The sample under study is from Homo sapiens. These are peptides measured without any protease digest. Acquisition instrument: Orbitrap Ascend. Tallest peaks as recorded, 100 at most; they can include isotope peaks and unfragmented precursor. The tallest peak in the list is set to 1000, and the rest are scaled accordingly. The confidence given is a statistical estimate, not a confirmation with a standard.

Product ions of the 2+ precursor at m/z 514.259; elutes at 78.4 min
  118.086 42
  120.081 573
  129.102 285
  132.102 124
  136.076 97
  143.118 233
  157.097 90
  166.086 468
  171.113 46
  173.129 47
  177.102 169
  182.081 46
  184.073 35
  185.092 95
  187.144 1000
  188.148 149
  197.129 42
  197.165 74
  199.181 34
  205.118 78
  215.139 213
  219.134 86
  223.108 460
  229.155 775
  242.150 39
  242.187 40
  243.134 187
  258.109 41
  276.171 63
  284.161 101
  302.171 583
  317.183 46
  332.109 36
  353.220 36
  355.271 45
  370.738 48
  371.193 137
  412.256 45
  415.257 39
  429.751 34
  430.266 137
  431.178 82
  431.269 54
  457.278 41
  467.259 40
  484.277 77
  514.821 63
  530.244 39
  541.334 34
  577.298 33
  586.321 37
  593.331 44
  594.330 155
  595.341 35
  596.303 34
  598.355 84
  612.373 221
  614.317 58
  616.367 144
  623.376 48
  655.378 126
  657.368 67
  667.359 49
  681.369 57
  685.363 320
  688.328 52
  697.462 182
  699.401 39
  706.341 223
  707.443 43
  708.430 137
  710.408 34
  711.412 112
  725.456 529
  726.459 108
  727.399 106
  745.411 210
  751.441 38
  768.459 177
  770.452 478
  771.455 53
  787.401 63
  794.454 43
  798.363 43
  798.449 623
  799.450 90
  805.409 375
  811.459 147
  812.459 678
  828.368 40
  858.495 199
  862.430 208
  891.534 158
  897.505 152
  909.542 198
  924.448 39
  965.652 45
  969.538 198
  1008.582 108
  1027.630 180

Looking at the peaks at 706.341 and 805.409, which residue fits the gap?
The spacing comes out at 99.068. That corresponds to valine (V), residue mass 99.068.

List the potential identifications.
FKVSDEVGF (0.99)

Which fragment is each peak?
  120.081 immonium F
  166.086 y(1)
  223.108 y(2)
  276.171 b(2)
  577.298 b(5)
  688.328 b(6)-H2O
  706.341 b(6)
  787.401 b(7)-H2O
  805.409 b(7)
  862.430 b(8)
Likely co-fragmented peptide: KILQELPSV, charge 2, m/z 513.81; its peaks: y(1) 118.086, y(2) 205.118, b(2) 242.187, y(3) 302.171, b(3) 355.271, y(4) 415.257, b(5) 612.373, b(6) 725.456, b(8) 909.542